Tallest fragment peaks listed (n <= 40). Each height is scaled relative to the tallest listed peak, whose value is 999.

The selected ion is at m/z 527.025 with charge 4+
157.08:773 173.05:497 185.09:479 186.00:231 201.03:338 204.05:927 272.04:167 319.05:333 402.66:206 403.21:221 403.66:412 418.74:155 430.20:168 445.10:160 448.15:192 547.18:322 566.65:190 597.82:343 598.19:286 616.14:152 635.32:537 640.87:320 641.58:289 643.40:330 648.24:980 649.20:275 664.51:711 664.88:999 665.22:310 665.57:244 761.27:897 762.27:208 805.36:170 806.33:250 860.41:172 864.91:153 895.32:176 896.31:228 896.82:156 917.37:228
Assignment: IAEAM[Oxidation]DKVGKEGVITVEDGK
Estimated confidence: confident
Modifications: oxidation on M5 | Cleavages seen: 12 of 19 | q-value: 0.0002 | Protein match: Chaperonin GroEL (groEL, Q0KDR7) | Observed mass: 2104.071 Da | Stretches of unproven order: A4-V8, G9-E11, G19-K20
Assigned peaks:
157.08  a(2)
185.09  b(2)
204.05  y(2)
319.05  y(3)
430.20  y(4)-H2O
448.15  y(4)
547.18  y(5)
598.19  y(17)+++
616.14  y(12)++
640.87  y(18)+++
648.24  y(6)
649.20  y(6) isotope
664.88  y(19)+++
761.27  y(7)
762.27  y(7) isotope
860.41  y(8)
896.31  y(17)++
917.37  y(9)

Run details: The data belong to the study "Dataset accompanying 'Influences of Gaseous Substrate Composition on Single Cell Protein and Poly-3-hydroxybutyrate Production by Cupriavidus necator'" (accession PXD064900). The sample material stems from Cupriavidus necator H16. Sample conditions: strain: H16 (ATCC 17699); material: cell pellet; medium: defined minimal medium DSM 55 modified. Proteins were subjected to digestion with trypsin. Tandem mass spectra were obtained on Orbitrap Fusion Lumos. Expect fragment mass errors of up to 0.5 m/z.